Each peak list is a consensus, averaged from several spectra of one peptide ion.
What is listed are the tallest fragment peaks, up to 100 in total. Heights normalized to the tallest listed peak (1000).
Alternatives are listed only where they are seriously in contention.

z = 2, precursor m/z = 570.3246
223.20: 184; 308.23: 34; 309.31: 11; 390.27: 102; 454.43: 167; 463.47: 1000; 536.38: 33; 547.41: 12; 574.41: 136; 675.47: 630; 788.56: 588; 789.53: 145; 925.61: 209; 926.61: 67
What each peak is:
390.27 y4
574.41 y6
675.47 y7
788.56 y8
925.61 y9
463.47 y9++
454.43 y9-H2O++
789.53 y8 isotope
926.61 y9 isotope
Top hit: TLHLTALDGAK
Estimated probability: 0.99
Modifications: none
Chemical formula: C50H86N14O16
Theoretical neutral mass: 1138.6346 Da
Explained intensity: 92%
Cleavages seen: 5 of 10
Residues whose order the peaks leave open: T1-L2, A6-L7, D8-K11

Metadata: Source organism: Zea mays. Ions fragmented via HCD. Fragment m/z values are accurate only to about 0.5.